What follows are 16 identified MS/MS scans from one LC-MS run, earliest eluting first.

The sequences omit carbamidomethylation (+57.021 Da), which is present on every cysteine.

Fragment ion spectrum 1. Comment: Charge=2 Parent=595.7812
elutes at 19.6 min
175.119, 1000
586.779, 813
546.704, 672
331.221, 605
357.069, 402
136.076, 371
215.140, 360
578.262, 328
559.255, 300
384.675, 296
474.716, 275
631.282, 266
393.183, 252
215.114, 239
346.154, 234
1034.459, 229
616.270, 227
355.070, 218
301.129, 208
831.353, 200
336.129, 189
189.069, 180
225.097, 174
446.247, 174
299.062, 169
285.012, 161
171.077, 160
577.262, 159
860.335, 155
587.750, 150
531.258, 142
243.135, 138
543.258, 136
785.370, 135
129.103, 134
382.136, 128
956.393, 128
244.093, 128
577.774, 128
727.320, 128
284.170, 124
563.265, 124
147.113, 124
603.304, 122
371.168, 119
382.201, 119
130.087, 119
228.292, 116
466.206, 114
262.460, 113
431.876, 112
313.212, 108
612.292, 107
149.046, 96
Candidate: ELYHSDDRR [firm]
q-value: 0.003
Peaks accounted for: y1 at 175.119, precursor-H2O++ at 586.779, y2 at 331.221, immonium Y at 136.076, a2 at 215.140, y6-NH3++ at 384.675, y7++ at 474.716, y5-NH3 at 631.282, y6++ at 393.183, int. YH at 301.129, int. HS at 225.097, y3 at 446.247, b7 at 860.335, y8++ at 531.258, b2 at 243.135, b4 at 543.258, y6 at 785.370, y7-NH3++ at 466.206, y2-H2O at 313.212

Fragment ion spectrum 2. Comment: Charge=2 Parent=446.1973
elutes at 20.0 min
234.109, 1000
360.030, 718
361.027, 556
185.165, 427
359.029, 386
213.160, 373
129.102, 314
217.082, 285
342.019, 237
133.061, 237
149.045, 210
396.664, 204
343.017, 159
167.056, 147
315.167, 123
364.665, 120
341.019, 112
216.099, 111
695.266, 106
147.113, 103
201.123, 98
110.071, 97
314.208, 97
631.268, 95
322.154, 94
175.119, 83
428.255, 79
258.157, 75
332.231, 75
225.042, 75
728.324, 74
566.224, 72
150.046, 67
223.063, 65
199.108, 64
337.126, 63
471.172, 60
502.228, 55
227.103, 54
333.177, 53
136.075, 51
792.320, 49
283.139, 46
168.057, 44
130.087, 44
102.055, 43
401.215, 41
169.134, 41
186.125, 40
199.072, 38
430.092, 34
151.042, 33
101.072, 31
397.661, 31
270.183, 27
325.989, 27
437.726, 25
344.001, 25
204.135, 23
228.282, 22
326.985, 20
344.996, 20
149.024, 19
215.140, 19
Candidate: VPEEDM[Oxidation]R [good]
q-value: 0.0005
Peaks accounted for: y6++ at 396.664, y6-CH4SO++ at 364.665, y5 at 695.266, y5-CH4SO at 631.268, y2 at 322.154, y1 at 175.119, y2-CH4SO at 258.157, y6-CH4SO at 728.324, y4 at 566.224, y4-CH4SO at 502.228, y6 at 792.320, immonium E at 102.055, a2 at 169.134

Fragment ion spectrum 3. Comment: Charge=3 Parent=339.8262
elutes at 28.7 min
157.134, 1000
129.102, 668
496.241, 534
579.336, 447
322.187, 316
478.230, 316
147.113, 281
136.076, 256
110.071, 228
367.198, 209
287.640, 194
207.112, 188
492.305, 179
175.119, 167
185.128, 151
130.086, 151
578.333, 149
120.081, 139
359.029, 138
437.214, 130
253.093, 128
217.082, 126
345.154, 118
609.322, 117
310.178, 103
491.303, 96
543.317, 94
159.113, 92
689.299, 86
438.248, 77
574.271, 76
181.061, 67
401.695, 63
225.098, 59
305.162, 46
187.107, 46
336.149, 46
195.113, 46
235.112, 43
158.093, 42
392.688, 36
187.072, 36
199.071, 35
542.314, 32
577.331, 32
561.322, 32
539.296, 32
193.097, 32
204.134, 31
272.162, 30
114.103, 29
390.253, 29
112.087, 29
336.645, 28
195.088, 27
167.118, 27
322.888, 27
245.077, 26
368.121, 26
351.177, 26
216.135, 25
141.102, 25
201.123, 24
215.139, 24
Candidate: DESFTPHGK [good]
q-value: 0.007
Peaks accounted for: y1-H2O at 129.102, y1 at 147.113, immonium H at 110.071, y1-NH3 at 130.086, immonium F at 120.081, a2 at 217.082, y4 at 438.248, y2-NH3 at 187.107, y5 at 539.296, y2 at 204.134, b2 at 245.077

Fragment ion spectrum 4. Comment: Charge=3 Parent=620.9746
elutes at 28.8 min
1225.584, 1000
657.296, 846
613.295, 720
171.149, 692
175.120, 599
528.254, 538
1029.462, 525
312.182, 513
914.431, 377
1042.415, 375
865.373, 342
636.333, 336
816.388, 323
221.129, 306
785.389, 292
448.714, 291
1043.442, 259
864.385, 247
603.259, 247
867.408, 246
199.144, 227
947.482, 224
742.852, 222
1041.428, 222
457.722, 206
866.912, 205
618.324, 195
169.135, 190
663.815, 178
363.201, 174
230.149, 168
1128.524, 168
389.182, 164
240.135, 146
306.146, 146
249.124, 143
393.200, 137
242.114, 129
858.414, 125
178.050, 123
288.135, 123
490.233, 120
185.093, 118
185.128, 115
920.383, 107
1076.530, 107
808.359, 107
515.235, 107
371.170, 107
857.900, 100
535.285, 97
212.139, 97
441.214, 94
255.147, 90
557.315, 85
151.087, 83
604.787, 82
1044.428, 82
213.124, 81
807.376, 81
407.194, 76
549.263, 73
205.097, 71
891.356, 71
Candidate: KTFGTTPVDEKESEHR [firm]
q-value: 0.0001
Peaks accounted for: y10 at 1225.584, y5 at 657.296, y10++ at 613.295, y1 at 175.120, y4 at 528.254, y8 at 1029.462, y2 at 312.182, y7 at 914.431, b6 at 636.333, y14++ at 816.388, int. TF-CO at 221.129, y6 at 785.389, y7-H2O++ at 448.714, y15++ iso1 at 867.408, b9 at 947.482, y13++ at 742.852, y7++ at 457.722, y15++ at 866.912, b6-H2O at 618.324, y11++ at 663.815, b2 at 230.149, y9 at 1128.524, int. TFG at 306.146, int. TF at 249.124, y6++ at 393.200, int. TFG-H2O at 288.135, b10 at 1076.530, y8++ at 515.235, y15-H2O++ at 857.900, b5 at 535.285, b2-H2O at 212.139, y3 at 441.214, y10-NH3++ at 604.787, b2-NH3 at 213.124, y14-H2O++ at 807.376, int. TFGT at 407.194, int. FG at 205.097

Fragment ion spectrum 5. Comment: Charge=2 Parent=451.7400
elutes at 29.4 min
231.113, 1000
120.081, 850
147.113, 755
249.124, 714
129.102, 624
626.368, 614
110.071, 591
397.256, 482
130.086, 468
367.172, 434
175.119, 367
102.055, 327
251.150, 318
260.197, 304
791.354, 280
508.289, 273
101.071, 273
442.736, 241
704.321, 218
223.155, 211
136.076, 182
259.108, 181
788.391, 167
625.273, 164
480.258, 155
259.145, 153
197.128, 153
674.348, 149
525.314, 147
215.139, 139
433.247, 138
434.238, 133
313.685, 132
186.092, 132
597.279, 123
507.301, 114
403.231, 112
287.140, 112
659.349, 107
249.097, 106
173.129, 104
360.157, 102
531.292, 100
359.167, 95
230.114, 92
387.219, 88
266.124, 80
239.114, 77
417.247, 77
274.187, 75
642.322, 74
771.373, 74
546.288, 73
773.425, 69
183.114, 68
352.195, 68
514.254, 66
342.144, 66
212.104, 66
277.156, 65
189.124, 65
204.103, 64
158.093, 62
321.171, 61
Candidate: EFTQHIK [firm]
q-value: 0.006
Peaks accounted for: immonium F at 120.081, y1 at 147.113, a2 at 249.124, y1-H2O at 129.102, y5 at 626.368, immonium H at 110.071, y3 at 397.256, y1-NH3 at 130.086, int. TQH at 367.172, a1 at 102.055, int. HI at 251.150, y2 at 260.197, y4-NH3 at 508.289, immonium Q at 101.071, precursor-H2O++ at 442.736, int. HI-CO at 223.155, b2-H2O at 259.108, b5-H2O at 625.273, int. TQHI at 480.258, y4 at 525.314, y5++ at 313.685, y4-H2O at 507.301, b3-H2O at 360.157, int. TQ at 230.114, y6++ at 387.219, int. QH at 266.124, y6 at 773.425, int. TQ-H2O at 212.104

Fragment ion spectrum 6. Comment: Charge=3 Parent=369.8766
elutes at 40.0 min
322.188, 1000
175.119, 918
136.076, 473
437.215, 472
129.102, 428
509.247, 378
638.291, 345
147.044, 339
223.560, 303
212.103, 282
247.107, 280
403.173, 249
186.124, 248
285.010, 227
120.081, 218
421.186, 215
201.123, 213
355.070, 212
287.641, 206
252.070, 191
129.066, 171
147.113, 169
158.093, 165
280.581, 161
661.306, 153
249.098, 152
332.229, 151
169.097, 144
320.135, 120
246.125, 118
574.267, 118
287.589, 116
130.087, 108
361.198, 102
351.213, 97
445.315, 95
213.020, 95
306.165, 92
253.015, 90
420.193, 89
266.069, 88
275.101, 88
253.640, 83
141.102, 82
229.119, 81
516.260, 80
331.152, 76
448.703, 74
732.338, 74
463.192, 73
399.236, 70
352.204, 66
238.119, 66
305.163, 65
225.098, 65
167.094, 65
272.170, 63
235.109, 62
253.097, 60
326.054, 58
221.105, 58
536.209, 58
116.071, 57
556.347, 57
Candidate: [Gln->pyro-Glu]-QHATIEIGKK [good]
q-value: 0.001
Peaks accounted for: y1-H2O at 129.102, b4-H2O at 403.173, b4 at 421.186, y1 at 147.113, b2 at 249.098, y3 at 332.229, b3 at 320.135, y1-NH3 at 130.087, y4 at 445.315, b5-H2O at 516.260, a2 at 221.105, y5-H2O at 556.347

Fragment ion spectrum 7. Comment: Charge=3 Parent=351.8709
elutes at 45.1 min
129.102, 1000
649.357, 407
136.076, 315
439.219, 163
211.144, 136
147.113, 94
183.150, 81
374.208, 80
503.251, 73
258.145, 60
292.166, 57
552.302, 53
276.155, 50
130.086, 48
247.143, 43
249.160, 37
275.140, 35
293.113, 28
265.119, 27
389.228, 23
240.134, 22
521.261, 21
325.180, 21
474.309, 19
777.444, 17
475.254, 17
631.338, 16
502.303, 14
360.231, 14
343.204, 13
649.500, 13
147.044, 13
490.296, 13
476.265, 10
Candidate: LYKPLYEK [firm]
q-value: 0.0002
Peaks accounted for: y1-H2O at 129.102, y5 at 649.357, immonium Y at 136.076, y3 at 439.219, int. PL at 211.144, y1 at 147.113, int. PL-CO at 183.150, int. PLY at 374.208, int. PLYE at 503.251, y2-H2O at 258.145, int. YK at 292.166, y4 at 552.302, y2 at 276.155, y1-NH3 at 130.086, a2 at 249.160, int. YE at 293.113, int. YE-CO at 265.119, y6++ at 389.228, y5++ at 325.180, a4 at 474.309, y6 at 777.444, y5-H2O at 631.338, b4 at 502.303

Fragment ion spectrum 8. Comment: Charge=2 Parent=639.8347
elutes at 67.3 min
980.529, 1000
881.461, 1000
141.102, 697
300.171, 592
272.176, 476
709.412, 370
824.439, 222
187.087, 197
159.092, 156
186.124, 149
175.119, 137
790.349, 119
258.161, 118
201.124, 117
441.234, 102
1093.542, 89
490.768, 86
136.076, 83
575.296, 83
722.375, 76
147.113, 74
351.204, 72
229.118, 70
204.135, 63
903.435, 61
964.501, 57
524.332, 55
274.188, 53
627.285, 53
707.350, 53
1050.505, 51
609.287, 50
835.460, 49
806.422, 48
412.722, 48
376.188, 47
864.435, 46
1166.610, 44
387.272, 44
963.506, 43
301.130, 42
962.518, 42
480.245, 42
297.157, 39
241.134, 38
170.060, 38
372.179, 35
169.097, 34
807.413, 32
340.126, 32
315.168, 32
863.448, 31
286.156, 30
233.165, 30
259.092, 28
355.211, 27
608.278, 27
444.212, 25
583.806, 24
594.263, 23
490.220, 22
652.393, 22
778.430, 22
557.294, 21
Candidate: GKEEILEEFGK [good]
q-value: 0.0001
Peaks accounted for: b2 at 186.124, y9 at 1093.542, y6 at 722.375, y1 at 147.113, y3 at 351.204, y2 at 204.135, y8 at 964.501, y5 at 609.287, y7 at 835.460, y4 at 480.245, b3-H2O at 297.157, b2-NH3 at 169.097, b3 at 315.168, b4 at 444.212, b5 at 557.294
Likely interfering peptide: LWVGNGEHIVR (2+), giving y1 at 175.119, y2 at 274.188, b2 at 300.171, y3 at 387.272, y4 at 524.332, y7 at 824.439, y8 at 881.461, y9 at 980.529, y10 at 1166.610

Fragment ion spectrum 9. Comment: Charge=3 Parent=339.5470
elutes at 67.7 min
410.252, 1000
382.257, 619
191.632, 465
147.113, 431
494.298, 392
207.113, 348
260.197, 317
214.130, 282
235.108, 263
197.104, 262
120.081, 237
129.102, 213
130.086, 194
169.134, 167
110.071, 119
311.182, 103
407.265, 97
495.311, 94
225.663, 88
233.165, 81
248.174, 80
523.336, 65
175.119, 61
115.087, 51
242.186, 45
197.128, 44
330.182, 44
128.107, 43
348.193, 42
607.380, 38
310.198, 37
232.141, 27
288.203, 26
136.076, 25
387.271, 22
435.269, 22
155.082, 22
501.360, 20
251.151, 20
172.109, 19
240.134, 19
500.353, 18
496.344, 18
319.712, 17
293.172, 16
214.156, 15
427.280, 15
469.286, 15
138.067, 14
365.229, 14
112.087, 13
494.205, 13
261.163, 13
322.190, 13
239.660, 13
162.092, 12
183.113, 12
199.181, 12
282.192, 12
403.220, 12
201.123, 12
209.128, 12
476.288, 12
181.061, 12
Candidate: GRPVISFIK [firm]
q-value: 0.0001
Peaks accounted for: b4 at 410.252, a4 at 382.257, y1 at 147.113, y4 at 494.298, int. SF-CO at 207.113, y2 at 260.197, b2 at 214.130, int. SF at 235.108, b2-NH3 at 197.104, immonium F at 120.081, y1-H2O at 129.102, y1-NH3 at 130.086, int. PV-CO at 169.134, b3 at 311.182, y3 at 407.265, b5 at 523.336, y2-H2O at 242.186, int. PV at 197.128, int. ISF-H2O at 330.182, int. ISF at 348.193, y5 at 607.380, b3-H2O at 293.172, immonium R-NH3 at 112.087, int. IS-H2O at 183.113, int. IS at 201.123, y4-H2O at 476.288

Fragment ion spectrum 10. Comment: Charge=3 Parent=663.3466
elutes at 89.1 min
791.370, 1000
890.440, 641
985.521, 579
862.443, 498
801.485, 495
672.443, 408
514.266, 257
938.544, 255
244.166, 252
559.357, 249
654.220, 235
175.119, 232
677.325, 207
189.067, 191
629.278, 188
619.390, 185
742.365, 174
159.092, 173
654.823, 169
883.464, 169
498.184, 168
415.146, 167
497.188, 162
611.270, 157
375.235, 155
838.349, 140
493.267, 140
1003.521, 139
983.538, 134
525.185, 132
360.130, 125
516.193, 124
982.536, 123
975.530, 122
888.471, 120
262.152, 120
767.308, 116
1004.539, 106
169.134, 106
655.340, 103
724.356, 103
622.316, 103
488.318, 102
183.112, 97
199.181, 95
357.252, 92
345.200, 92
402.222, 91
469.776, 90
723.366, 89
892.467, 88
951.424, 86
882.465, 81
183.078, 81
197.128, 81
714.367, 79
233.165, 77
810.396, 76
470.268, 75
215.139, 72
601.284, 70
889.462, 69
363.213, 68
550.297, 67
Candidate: RIEDYNVLPSDDTILPK [firm]
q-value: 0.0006
Peaks accounted for: b6 at 791.370, b7 at 890.440, y9 at 985.521, a7 at 862.443, b4 at 514.266, y2 at 244.166, b5 at 677.325, int. PSDDTI at 629.278, int. PSDD at 415.146, y9++ at 493.267, b8 at 1003.521, int. PSDDT at 516.193, a8 at 975.530, y8 at 888.471, y3 at 357.252

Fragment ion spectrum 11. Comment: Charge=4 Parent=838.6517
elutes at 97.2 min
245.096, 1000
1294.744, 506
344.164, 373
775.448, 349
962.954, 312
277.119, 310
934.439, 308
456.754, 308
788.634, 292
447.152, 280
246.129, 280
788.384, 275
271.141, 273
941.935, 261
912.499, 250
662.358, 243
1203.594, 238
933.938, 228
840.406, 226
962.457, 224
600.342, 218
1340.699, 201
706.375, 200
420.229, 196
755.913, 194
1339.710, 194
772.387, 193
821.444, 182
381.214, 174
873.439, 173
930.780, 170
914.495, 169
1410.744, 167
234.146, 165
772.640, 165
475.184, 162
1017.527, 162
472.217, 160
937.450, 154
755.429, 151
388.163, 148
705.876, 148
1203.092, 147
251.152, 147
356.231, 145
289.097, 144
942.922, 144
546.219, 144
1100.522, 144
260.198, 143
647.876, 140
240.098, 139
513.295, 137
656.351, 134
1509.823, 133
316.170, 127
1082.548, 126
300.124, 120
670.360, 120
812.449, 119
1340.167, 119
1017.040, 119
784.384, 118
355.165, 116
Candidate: SDPM[Oxidation]VQCINEESGEHIVAGAGELHLEICLK [good]
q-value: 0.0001
Peaks accounted for: int. PM[Oxidation]V at 344.164, y6 at 775.448, y7++ at 456.754, b4 at 447.152, y7 at 912.499, y5 at 662.358, y22++ iso1 at 1203.594, y13++ iso1 at 706.375, y3 at 420.229, y12 at 1339.710, y13 at 1410.744, int. VQC at 388.163, y13++ at 705.876, y22++ at 1203.092, b5 at 546.219, y2 at 260.198, y8++ at 513.295, y14 at 1509.823, b3 at 300.124, y12++ at 670.360, y19++ at 1017.040

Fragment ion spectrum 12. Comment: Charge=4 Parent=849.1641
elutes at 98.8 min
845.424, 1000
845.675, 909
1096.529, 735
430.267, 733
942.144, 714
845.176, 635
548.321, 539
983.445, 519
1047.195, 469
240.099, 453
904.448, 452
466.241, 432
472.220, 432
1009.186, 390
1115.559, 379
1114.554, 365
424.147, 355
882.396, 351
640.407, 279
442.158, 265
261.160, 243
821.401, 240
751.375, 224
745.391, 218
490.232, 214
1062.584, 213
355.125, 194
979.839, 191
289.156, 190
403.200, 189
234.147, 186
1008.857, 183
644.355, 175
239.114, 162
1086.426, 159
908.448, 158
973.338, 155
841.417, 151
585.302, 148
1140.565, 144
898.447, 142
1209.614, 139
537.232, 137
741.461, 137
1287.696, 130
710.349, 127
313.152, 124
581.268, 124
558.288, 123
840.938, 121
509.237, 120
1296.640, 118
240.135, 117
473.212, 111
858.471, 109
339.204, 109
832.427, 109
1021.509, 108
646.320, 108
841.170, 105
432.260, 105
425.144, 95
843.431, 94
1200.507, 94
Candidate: NPDEDSDEALIYDKPAAVYPQSSFTPIPVSK [good]
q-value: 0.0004
Peaks accounted for: y4 at 430.267, y6 at 640.407, y10 at 1062.584, y2 at 234.147, y12++ at 644.355, b10 at 1086.426, b9 at 973.338, y7 at 741.461, y12 at 1287.696

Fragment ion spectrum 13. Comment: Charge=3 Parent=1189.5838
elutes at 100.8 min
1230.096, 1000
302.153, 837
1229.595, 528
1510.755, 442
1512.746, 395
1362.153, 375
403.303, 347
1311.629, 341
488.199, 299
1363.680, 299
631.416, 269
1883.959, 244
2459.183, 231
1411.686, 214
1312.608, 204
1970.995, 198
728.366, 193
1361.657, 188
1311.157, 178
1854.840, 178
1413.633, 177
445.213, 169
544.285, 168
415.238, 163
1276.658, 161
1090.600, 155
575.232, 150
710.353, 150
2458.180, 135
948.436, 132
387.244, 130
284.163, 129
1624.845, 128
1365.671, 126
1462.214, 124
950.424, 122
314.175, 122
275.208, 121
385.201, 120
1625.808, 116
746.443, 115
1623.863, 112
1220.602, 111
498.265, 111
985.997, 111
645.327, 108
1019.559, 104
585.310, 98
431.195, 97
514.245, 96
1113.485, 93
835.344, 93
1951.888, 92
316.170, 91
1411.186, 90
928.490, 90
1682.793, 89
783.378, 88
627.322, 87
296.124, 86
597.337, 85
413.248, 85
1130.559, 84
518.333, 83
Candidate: VMALETTVTYPTSSDSPYIFSGEACLDLDKKK [firm]
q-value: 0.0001
Peaks accounted for: y22++ iso1 at 1230.096, b3 at 302.153, y22++ at 1229.595, y13 at 1510.755, y24++ iso1 at 1362.153, y3 at 403.303, int. PTSSD at 488.199, y12 at 1363.680, y5 at 631.416, y16 at 1883.959, y22 iso1 at 2459.183, y25++ iso1 at 1411.686, y17 at 1970.995, b7-H2O at 728.366, y24++ at 1361.657, int. MALE at 445.213, b5 at 544.285, b4 at 415.238, y11 at 1276.658, y9 at 1090.600, int. PTSSDS at 575.232, y22 at 2458.180, a4 at 387.244, y2 at 275.208, y6 at 746.443, y14 at 1623.863, y22-H2O++ at 1220.602, y17++ at 985.997, b6 at 645.327, y8 at 1019.559, int. MAL at 316.170, y25++ at 1411.186, b9-H2O at 928.490, b6-H2O at 627.322, y20++ at 1130.559, y4 at 518.333

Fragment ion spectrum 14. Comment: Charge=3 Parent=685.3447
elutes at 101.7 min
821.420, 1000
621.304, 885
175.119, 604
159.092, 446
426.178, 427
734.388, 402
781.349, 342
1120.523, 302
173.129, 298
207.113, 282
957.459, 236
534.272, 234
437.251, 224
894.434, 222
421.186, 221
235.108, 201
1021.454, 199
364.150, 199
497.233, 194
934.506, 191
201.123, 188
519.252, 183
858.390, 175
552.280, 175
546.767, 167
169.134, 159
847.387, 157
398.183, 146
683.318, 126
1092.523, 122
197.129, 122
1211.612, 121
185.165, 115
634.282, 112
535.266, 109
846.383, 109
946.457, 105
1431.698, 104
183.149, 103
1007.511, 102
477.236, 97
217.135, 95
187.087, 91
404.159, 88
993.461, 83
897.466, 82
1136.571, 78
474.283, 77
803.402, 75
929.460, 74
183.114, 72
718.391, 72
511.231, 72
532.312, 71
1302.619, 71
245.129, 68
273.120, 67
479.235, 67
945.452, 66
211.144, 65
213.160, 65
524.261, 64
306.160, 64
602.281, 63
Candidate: VPFAAHGYGGYLSLSIMDR [firm]
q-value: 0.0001
Peaks accounted for: y7 at 821.420, y5 at 621.304, y1 at 175.119, y6 at 734.388, b11 at 1120.523, int. LS-CO at 173.129, b10 at 957.459, y4 at 534.272, y3 at 421.186, y8 at 934.506, int. LS at 201.123, a2 at 169.134, a11 at 1092.523, b2 at 197.129, y11 at 1211.612, y13 at 1431.698, int. PF-CO at 217.135, y3-NH3 at 404.159, y10-H2O at 1136.571, y17++ at 929.460, int. LS-H2O at 183.114, b13-H2O at 1302.619, int. PF at 245.129, y2-NH3 at 273.120, b10++ at 479.235, int. PFAAH at 524.261
Likely interfering peptide: SFELLFDAEGSR (2+), giving b2 at 235.108, b3 at 364.150, b4 at 477.236, y5 at 519.252, y6 at 634.282, y7 at 781.349, y8 at 894.434, y9 at 1007.511

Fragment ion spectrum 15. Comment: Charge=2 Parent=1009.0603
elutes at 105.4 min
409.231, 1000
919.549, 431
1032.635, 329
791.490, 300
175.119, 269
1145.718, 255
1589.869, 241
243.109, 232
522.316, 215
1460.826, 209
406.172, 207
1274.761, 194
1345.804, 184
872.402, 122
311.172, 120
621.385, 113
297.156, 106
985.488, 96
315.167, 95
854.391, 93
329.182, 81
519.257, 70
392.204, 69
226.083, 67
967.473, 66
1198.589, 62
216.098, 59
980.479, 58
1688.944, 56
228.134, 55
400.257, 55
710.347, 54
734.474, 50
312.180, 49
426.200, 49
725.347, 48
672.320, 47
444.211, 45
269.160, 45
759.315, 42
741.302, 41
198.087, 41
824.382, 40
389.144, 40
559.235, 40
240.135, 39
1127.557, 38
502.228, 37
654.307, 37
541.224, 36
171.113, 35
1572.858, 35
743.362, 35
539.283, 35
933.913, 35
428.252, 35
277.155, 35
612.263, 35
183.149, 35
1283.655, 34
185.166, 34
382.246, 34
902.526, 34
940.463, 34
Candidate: IGGTVEDAELIQGLVIPHR [firm]
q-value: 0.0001
Peaks accounted for: y3 at 409.231, y8 at 919.549, y9 at 1032.635, y7 at 791.490, y1 at 175.119, y10 at 1145.718, y14 at 1589.869, y4 at 522.316, y13 at 1460.826, y11 at 1274.761, y12 at 1345.804, b9 at 872.402, b4-H2O at 311.172, y5 at 621.385, b10 at 985.488, int. GGTV at 315.167, b9-H2O at 854.391, b4 at 329.182, y3-NH3 at 392.204, b10-H2O at 967.473, int. GGT at 216.098, y15 at 1688.944, b3 at 228.134, a5 at 400.257, y6 at 734.474, y2 at 312.180, b8-H2O at 725.347, b7 at 672.320, int. GGT-H2O at 198.087, b7-H2O at 654.307, b2 at 171.113, b8 at 743.362, b6-H2O at 539.283, b5 at 428.252, b13 at 1283.655, y8-NH3 at 902.526

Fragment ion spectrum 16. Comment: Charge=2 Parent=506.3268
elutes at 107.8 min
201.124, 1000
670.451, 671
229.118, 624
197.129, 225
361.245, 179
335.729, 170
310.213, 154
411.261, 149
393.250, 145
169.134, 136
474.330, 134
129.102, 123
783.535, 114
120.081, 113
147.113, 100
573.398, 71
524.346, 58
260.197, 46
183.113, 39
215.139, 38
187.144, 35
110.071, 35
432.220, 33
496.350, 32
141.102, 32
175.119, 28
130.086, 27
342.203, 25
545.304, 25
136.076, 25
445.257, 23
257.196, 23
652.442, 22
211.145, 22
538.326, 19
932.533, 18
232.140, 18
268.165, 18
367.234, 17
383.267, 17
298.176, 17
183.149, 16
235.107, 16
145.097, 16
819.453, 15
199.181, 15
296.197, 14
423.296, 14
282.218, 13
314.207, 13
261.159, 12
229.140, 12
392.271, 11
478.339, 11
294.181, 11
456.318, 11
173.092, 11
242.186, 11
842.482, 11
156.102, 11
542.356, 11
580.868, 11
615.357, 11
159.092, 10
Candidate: DLLPVITLK [firm]
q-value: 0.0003
Peaks accounted for: a2 at 201.124, y6 at 670.451, b2 at 229.118, int. PV at 197.129, y3 at 361.245, y6++ at 335.729, int. LPV at 310.213, int. PVIT at 411.261, int. PV-CO at 169.134, y4 at 474.330, y1-H2O at 129.102, y7 at 783.535, y1 at 147.113, y5 at 573.398, int. PVITL at 524.346, y2 at 260.197, int. IT at 215.139, int. IT-CO at 187.144, y1-NH3 at 130.086, b3 at 342.203, y6-H2O at 652.442, int. LP at 211.145, b5 at 538.326, y7-H2O++ at 383.267, int. LP-CO at 183.149, int. LLPV at 423.296, a3 at 314.207, y7++ at 392.271, y4-H2O at 456.318, y2-H2O at 242.186

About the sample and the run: The material is from Bombyx mori. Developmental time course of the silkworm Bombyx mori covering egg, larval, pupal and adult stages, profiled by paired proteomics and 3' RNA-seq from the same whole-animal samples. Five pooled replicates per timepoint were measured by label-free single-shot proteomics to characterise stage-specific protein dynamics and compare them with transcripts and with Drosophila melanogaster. Recorded for this sample: material: whole animal; time: egg, freshly laid (white); stage: egg. Peptides were produced with trypsin as the protease. Instrument used: Orbitrap Exploris 480. Fragmentation used: HCD.